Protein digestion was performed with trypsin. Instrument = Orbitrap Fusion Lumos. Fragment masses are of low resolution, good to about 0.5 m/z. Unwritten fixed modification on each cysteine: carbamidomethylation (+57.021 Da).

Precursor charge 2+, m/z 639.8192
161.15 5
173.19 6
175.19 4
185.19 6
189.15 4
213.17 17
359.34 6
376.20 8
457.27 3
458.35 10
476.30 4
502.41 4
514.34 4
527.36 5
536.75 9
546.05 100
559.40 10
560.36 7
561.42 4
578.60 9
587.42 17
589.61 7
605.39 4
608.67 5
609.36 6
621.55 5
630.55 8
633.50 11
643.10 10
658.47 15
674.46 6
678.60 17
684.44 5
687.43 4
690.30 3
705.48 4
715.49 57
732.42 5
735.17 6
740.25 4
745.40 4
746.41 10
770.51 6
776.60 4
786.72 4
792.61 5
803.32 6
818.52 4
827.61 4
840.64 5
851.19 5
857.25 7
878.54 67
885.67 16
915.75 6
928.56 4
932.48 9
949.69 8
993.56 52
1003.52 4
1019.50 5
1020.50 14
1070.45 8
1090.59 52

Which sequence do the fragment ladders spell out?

Taking the precursor at m/z 639.8192 with its charge of 2+, we get a neutral mass of 1277.624 Da.

Beginning at water plus a proton (19.018), read the y ions from the C-terminus:
y1 175.19: +156.17 = R
y3 359.34: +184.15 = a gap (could be A + L/I, or P + S, in either order)
y4 458.35: +99.01 = V
y5 587.42: +129.07 = E
y6 658.47: +71.05 = A
y7 715.49: +57.02 = G
y8 878.54: +163.05 = Y
y9 993.56: +115.02 = D
y10 1090.59: +97.03 = P
The whole peptide (MH+) lies 188.04 above the last y ion, matching a gap (could be G + M, or S + T, in either order)

Combined: [gap 188.04]PDYGAEV[gap 184.15]R. These steps give only the mass of each gap.

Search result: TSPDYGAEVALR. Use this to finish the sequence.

The gap of 188.04 is TS, calculated 188.080.
The gap of 184.15 is AL, calculated 184.121.
Calculated mass 1277.625 Da; observed 1277.624 Da.

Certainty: very high, 99%
Peak identities: 161.15 a2; 175.19 y1; 189.15 b2; 359.34 y3; 458.35 y4; 546.05 y10++; 587.42 y5; 658.47 y6; 715.49 y7; 803.32 b8-H2O; 878.54 y8; 993.56 y9; 1090.59 y10